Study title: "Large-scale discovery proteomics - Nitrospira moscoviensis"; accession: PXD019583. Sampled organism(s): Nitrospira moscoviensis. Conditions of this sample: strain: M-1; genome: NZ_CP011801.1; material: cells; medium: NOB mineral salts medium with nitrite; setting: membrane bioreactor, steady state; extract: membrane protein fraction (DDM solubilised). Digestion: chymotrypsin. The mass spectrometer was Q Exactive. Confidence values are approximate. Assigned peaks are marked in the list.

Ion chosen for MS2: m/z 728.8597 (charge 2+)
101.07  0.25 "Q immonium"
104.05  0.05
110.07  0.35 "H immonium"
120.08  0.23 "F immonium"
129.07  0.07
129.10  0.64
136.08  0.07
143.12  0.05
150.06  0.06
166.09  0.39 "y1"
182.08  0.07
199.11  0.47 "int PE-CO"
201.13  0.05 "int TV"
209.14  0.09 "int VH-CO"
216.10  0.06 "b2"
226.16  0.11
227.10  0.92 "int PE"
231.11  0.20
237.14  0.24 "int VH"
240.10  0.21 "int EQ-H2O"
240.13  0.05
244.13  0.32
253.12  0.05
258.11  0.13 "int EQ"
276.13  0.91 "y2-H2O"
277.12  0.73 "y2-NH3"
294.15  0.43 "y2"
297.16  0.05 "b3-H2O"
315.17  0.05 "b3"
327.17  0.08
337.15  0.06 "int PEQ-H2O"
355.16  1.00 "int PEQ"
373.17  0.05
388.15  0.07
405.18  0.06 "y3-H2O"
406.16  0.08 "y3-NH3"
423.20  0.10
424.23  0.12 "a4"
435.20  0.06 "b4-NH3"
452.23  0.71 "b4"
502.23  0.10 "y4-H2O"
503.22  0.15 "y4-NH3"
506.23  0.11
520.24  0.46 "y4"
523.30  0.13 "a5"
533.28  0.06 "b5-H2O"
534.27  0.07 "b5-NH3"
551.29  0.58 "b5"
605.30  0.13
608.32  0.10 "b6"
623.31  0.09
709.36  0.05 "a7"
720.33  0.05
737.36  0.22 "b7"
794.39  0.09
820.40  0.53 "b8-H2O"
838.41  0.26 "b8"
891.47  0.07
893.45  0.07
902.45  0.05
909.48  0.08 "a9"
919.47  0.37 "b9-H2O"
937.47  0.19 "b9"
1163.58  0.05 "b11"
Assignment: NTVHVGETVPEQF (0.99)
Mods: none; Molecular formula: C64H97N17O22; Monoisotopic mass: 1455.6994 Da; Intensity explained: 80%; Bonds covered: 10 of 12; Protein: Bacterioferritin (bfrB, A0A0K2G8K8); Species: Nitrospira moscoviensis; Observed mass: 1455.705 Da